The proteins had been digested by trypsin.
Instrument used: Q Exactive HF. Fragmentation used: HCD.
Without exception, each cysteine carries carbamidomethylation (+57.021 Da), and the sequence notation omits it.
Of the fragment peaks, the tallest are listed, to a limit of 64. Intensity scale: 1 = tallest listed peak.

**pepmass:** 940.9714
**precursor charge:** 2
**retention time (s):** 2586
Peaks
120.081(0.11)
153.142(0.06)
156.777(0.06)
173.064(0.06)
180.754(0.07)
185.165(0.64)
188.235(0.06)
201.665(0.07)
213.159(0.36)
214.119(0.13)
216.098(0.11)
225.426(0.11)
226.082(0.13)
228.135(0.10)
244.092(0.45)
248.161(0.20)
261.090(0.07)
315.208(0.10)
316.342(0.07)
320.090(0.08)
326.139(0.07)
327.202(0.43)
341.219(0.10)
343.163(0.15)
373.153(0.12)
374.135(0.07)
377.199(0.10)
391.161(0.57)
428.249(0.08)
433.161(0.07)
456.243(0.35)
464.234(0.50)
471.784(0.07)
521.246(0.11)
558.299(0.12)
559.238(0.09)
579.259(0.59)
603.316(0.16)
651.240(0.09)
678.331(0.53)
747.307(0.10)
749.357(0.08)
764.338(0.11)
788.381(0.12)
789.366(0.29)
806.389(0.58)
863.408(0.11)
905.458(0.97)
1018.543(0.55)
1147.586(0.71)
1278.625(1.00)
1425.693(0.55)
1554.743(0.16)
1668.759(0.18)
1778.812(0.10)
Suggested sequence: LVNEFMELVQVDSETK
Conf.: very strong
Modifications: none | Elemental formula: C82H133N19O29S | Precursor error: +2.4 ppm | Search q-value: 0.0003 | Measured neutral mass: 1879.928 Da
Assigned peaks: 120.081 is imm F, 185.165 is a2, 213.159 is b2, 214.119 is internal VN, 216.098 is internal NE-CO, 226.082 is internal NE-H2O, 228.135 is internal VQ, 244.092 is internal NE, 248.161 is y2, 261.090 is internal ME, 327.202 is b3, 341.219 is internal LVQ, 343.163 is internal VNE, 373.153 is internal NEF-H2O, 377.199 is y3, 391.161 is internal NEF, 428.249 is a4, 456.243 is b4, 464.234 is y4, 521.246 is internal FMEL, 579.259 is y5, 603.316 is b5, 678.331 is y6, 788.381 is y7-H2O, 789.366 is y7-NH3, 806.389 is y7, 863.408 is b7, 905.458 is y8, 1018.543 is y9, 1147.586 is y10, 1278.625 is y11, 1425.693 is y12, 1554.743 is y13, 1668.759 is y14